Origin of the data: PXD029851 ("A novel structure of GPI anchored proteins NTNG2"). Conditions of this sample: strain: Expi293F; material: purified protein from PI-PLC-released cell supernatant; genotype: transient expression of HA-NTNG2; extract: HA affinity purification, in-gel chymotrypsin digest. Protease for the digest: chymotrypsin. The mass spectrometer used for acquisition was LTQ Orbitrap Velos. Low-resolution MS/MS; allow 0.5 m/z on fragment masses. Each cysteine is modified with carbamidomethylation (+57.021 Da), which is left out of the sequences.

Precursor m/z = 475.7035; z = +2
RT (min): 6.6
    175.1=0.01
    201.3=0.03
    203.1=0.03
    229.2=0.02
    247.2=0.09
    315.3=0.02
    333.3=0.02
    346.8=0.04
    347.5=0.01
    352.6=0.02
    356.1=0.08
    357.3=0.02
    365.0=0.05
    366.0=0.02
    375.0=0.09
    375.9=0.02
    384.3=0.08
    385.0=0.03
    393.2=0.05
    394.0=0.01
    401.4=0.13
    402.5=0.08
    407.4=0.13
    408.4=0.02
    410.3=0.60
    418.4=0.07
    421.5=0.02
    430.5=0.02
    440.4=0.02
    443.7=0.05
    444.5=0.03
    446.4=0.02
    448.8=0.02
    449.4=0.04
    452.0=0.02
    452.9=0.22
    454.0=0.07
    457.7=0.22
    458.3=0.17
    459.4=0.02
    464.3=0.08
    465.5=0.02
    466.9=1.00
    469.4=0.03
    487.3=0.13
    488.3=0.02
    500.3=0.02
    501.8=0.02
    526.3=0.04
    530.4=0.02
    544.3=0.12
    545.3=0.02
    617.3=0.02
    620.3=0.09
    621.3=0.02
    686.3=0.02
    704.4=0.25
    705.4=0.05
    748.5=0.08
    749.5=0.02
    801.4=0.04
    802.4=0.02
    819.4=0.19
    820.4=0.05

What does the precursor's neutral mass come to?
949.392 Da, obtained as 2 × (m/z − 1.00728).

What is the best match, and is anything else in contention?
DSQRGCDL 0.99

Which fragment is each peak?
466.9 → precursor-18^2
410.3 → b7^2
704.4 → b6
819.4 → b7
487.3 → b4
407.4 → y3
544.3 → b5
375.0 → y6^2
620.3 → y5
247.2 → y2
748.5 → y6
464.3 → y4
418.4 → y7^2
705.4 → b6 13C
820.4 → b7 13C
526.3 → b5-18
801.4 → b7-18
203.1 → b2
621.3 → y5 13C
545.3 → b5 13C
686.3 → b6-18
749.5 → y6 13C
488.3 → b4 13C
408.4 → y3 13C

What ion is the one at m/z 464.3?
m/z 464.3 is y4: the last 4 residues (GCDL), charge 1+.

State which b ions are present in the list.
b2, b4, b5, b6 and b7.